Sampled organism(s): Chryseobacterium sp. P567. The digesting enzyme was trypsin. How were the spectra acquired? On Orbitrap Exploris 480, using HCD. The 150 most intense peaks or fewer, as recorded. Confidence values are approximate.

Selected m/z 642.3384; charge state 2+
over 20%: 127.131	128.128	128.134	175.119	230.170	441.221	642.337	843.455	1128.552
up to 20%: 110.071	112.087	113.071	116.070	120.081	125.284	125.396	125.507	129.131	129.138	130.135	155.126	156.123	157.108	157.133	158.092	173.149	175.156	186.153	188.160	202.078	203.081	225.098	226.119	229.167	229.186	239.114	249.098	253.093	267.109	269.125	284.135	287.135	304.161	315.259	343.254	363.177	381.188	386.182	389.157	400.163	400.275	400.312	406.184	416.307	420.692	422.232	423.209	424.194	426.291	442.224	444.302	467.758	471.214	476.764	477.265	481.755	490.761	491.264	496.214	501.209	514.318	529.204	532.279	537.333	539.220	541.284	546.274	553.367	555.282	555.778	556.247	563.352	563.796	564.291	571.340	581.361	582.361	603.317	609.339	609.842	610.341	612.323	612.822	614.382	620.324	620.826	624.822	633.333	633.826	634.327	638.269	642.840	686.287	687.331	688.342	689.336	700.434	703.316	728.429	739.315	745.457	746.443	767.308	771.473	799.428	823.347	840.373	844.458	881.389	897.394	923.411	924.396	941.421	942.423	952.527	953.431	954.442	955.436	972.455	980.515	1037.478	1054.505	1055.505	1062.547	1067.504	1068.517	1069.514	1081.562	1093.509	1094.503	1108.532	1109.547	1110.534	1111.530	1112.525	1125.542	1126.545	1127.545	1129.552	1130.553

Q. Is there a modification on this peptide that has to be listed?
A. Yes, the following: a TMT 6/10/11-plex tag on the N-terminus.

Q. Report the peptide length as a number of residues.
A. 8 residues.

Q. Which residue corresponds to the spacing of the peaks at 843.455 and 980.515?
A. gap=137.060; residue=histidine (H); residue mass=137.059

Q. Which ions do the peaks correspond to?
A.
mz,ion
175.119,y1 +R
304.161,y2 +E
441.221,y3 +H
556.247,y4 +D
703.316,y5 +F
840.373,y6 +H
420.692,y6++
941.421,y7 +T
471.214,y7++
343.254,b1 +(tmt)-I
444.302,b2 +T
581.361,b3 +H
728.429,b4 +F
843.455,b5 +D
422.232,b5++
980.515,b6 +H
490.761,b6++
555.282,b7++ +E
157.108,y1-H2O
158.092,y1-NH3
287.135,y2-NH3
423.209,y3-H2O
424.194,y3-NH3
539.220,y4-NH3
686.287,y5-NH3
823.347,y6-NH3
923.411,y7-H2O
924.396,y7-NH3
426.291,b2-H2O
563.352,b3-H2O
481.755,b6-H2O++
546.274,b7-H2O++
315.259,a1
416.307,a2
553.367,a3
700.434,a4
633.333,parent-H2O++
633.826,parent-NH3++
642.337,parent++
225.098,internal DH-CO
239.114,internal TH
249.098,internal HE-H2O
253.093,internal DH
267.109,internal HE
386.182,internal THF
400.163,internal HFD
501.209,internal THFD
529.204,internal FDHE
110.071,imm. H
112.087,imm. R-NH3
120.081,imm. F
230.170,whole tag
127.131,reporter ion
128.128,reporter ion
128.134,reporter ion
129.131,reporter ion
129.138,reporter ion
130.135,reporter ion
442.224,y3 iso1
491.264,b6++ iso1
582.361,b3 iso1
634.327,parent-NH3++ iso1
642.840,parent++ iso1
844.458,b5 iso1
942.423,y7 iso1

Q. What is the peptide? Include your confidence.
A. (tmt)-ITHFDHER
Confidence: high, 99%

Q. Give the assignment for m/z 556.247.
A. The signal at m/z 556.247 corresponds to y4, namely the last 4 residues (DHER), charge 1+.

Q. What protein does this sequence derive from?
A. Catalase (EG352_02945, A0AAD0YTC7, Chryseobacterium indologenes), residues 62 to 69; the same sequence is also encoded elsewhere (other genes: 5).